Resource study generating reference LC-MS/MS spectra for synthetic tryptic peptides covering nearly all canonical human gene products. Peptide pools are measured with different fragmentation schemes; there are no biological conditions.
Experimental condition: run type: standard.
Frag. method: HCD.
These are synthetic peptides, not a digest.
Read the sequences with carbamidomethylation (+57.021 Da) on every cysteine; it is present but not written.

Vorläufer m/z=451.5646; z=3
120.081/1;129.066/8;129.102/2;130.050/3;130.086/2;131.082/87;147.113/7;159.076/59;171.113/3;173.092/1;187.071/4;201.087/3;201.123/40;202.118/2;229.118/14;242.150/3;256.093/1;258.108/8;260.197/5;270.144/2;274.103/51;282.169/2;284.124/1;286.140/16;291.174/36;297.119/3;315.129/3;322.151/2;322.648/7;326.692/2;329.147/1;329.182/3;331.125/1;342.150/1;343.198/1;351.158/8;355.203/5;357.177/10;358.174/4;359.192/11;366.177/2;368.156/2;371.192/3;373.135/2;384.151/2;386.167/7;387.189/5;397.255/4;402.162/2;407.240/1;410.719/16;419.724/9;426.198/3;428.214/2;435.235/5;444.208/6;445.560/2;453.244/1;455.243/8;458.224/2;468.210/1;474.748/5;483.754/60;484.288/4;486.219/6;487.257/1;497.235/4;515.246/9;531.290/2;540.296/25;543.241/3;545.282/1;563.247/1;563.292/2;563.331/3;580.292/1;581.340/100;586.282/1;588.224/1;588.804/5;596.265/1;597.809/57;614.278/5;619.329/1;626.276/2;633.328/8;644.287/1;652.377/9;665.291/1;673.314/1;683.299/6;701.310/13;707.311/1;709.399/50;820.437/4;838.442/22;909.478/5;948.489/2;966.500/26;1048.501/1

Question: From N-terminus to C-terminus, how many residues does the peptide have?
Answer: A total of 14 residues.

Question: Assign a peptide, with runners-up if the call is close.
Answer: {"SADIGAEGAPSHLK": 0.99}

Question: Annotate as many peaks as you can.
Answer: 147.113 [y1] | 260.197 [y2] | 397.255 [y3] | 484.288 [y4] | 581.340 [y5] | 291.174 [y5++] | 652.377 [y6] | 326.692 [y6++] | 709.399 [y7] | 355.203 [y7++] | 838.442 [y8] | 419.724 [y8++] | 909.478 [y9] | 455.243 [y9++] | 966.500 [y10] | 483.754 [y10++] | 540.296 [y11++] | 597.809 [y12++] | 633.328 [y13++] | 159.076 [b2] | 274.103 [b3] | 387.189 [b4] | 444.208 [b5] | 515.246 [b6] | 644.287 [b7] | 701.310 [b8] | 129.102 [y1-H2O] | 130.086 [y1-NH3] | 563.331 [y5-H2O] | 282.169 [y5-H2O++] | 820.437 [y8-H2O] | 410.719 [y8-H2O++] | 948.489 [y10-H2O] | 474.748 [y10-H2O++] | 531.290 [y11-H2O++] | 588.804 [y12-H2O++] | 256.093 [b3-H2O] | 426.198 [b5-H2O] | 497.235 [b6-H2O] | 626.276 [b7-H2O] | 683.299 [b8-H2O] | 131.082 [a2] | 359.192 [a4] | 673.314 [a8] | 445.560 [prec-H2O+++] | 129.066 [int. GA] | 171.113 [int. IG] | 173.092 [int. AE-CO] | 187.071 [int. AD] | 201.087 [int. AE] | 201.123 [int. DI-CO] | 229.118 [int. DI] | 242.150 [int. IGA] | 258.108 [int. GAE] | 286.140 [int. DIG] | 315.129 [int. GAEG] | 322.151 [int. PSH] | 329.147 [int. AEGA] | 357.177 [int. ADIG] | 371.192 [int. IGAE] | 435.235 [int. PSHL]

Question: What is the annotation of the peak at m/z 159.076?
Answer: The signal at m/z 159.076 corresponds to b2, namely the first 2 residues (SA), charge 1+.

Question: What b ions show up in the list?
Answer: b2, b3, b4, b5, b6, b7 and b8.

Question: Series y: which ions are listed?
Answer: y1, y2, y3, y4, y5, y6, y7, y8, y9, y10, y11, y12 and y13.